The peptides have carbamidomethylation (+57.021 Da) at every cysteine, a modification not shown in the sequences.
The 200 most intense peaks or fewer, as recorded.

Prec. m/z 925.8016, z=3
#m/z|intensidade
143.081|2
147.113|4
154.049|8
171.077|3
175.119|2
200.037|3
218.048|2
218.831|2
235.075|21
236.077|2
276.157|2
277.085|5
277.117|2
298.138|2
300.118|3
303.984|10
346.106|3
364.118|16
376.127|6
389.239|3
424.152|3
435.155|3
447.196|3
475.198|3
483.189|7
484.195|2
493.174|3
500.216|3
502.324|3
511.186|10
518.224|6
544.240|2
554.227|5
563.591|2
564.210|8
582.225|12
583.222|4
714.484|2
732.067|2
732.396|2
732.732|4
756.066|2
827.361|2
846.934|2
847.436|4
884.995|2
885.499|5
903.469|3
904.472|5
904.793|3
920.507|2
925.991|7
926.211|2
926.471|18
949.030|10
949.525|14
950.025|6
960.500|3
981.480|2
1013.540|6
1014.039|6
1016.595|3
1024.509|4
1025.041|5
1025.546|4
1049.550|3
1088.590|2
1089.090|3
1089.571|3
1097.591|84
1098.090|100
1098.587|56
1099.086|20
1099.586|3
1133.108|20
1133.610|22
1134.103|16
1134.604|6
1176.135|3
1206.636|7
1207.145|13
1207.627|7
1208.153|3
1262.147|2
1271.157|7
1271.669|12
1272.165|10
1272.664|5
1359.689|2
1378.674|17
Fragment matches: 147.113 y1, 171.077 b2-64, 235.075 b2, 236.077 b2 13C, 276.157 y2, 277.085 internal M(+15.99)E, 277.117 internal EF, 298.138 internal PAE, 300.118 b3-64, 346.106 b3-18, 364.118 b3, 389.239 y3, 424.152 internal M(+15.99)EF, 483.189 a4, 484.195 a4 13C, 493.174 b4-18, 502.324 y4, 511.186 b4, 518.224 b5-64, 554.227 a5, 564.210 b5-18, 582.225 b5, 714.484 y6, 884.995 y16^2+, 885.499 y16^2+ 13C, 904.472 precursor-64^3+, 920.507 y17^2+, 949.030 y18^2+, 949.525 y18^2+ 13C, 950.025 y18^2+ 13C2, 1013.540 y19^2+, 1014.039 y19^2+ 13C, 1088.590 y21-18^2+, 1089.090 y21-18^2+ 13C, 1097.591 y21^2+, 1098.090 y21^2+ 13C, 1098.587 y21^2+ 13C2, 1099.086 y21^2+ 13C3, 1133.108 y22^2+, 1133.610 y22^2+ 13C, 1134.103 y22^2+ 13C2, 1134.604 y22^2+ 13C3, 1206.636 y23^2+, 1207.145 y23^2+ 13C, 1262.147 y24-18^2+, 1271.157 y24^2+, 1271.669 y24^2+ 13C, 1272.165 y24^2+ 13C2, 1272.664 y24^2+ 13C3
Best match: SM(+15.99)EFAPAEGAGTQDASRPLEVLLLEK
Conf.: 0.99
PTMs: oxidation on M2; Chemical formula: C120H195N31O42S; Theoretical neutral mass: 2774.3797 Da; Matched intensity: 77%; Backbone bonds with an ion: 13 of 25; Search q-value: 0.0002; From protein: Homeobox protein cut-like (CUX1, F1N693); Taxon: Bos taurus; Precursor neutral mass: 2774.383 Da; Order not shown by the fragments: S1-M2, P6-A7, G11-E20, V21-L22

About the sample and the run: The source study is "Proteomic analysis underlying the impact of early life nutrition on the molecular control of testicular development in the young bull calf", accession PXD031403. Biological source: Bos taurus. Experimental condition: material: testes parenchyma. Proteolysis was carried out with trypsin. Measured on Q Exactive (HCD).